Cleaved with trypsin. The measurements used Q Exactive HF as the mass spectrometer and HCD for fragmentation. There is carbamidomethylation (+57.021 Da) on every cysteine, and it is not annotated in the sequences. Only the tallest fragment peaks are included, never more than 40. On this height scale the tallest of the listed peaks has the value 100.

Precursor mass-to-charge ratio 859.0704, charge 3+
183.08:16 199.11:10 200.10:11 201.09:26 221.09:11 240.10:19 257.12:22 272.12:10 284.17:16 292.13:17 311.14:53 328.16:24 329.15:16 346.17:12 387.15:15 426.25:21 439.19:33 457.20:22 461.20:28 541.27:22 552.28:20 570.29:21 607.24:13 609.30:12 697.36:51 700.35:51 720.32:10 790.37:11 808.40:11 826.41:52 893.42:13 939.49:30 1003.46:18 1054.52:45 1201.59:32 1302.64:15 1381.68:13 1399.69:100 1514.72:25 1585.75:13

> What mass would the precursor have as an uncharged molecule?
With 1.00728 as the proton mass, (m/z − 1.00728) × 3 = 2574.189 Da.

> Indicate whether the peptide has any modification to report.
None.

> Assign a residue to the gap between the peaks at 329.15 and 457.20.
Gap 128.05: glutamine (Q), residue mass 128.06.

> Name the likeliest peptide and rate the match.
EAQQLGYAEADPTFDIEGVDAAHK (high)

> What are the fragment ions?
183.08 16 b2-H2O
199.11 10 internal-PT
200.10 11 internal-AQ
201.09 26 b2
221.09 11 internal-GY
240.10 19 ?
257.12 22 internal-QQ
272.12 10 internal-AEA
284.17 16 y2
292.13 17 internal-GYA
311.14 53 b3-H2O
328.16 24 internal-AQQ
329.15 16 b3
346.17 12 ?
387.15 15 internal-AEAD
426.25 21 y4
439.19 33 b4-H2O
457.20 22 b4
461.20 28 internal-DPTF
541.27 22 y5
552.28 20 b5-H2O
570.29 21 b5
607.24 13 ?
609.30 12 b6-H2O
697.36 51 y7
700.35 51 y13^2+
720.32 10 ?
790.37 11 b7
808.40 11 y8-H2O
826.41 52 y8
893.42 13 y17^2+
939.49 30 y9
1003.46 18 y19^2+
1054.52 45 y10
1201.59 32 y11
1302.64 15 y12
1381.68 13 y13-H2O
1399.69 100 y13
1514.72 25 y14
1585.75 13 y15